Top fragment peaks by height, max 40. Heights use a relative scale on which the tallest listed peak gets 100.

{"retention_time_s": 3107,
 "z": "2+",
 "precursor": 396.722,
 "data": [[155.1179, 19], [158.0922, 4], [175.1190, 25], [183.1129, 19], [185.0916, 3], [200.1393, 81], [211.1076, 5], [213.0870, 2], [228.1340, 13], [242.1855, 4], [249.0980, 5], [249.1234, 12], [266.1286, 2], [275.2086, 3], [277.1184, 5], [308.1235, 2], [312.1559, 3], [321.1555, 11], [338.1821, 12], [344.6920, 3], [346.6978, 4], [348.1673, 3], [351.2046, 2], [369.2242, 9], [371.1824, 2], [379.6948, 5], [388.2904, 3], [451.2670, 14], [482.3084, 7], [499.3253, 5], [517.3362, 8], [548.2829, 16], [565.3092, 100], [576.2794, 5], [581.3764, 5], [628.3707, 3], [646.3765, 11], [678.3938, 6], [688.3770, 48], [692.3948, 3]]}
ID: GVANYIR
Match confidence: 0.50
Runners-up: GVANIYR [0.05]
These differ by one swap of neighbours.
Observed mass: 791.429 Da
What each peak is (first sequence):
y1-NH3: 158.09
y1: 175.12
a3: 200.14
b3: 228.13
y3: 451.27
y4-NH3: 548.28
y4: 565.31

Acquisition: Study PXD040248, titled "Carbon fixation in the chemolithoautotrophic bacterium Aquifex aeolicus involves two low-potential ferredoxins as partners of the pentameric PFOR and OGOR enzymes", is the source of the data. Taxon: Aquifex aeolicus. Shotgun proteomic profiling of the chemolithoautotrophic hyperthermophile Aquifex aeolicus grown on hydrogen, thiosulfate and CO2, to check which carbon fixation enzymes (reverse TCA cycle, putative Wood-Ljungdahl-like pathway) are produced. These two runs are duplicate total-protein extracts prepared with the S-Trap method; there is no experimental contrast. Sample details: strain: VF5; material: cells; medium: SME mineral medium with thiosulfate under H2/CO2; time: late exponential phase; extract: total protein extract (5% SDS), S-Trap digestion. Enzyme: trypsin. The spectra come from Q Exactive, and fragmentation was by HCD.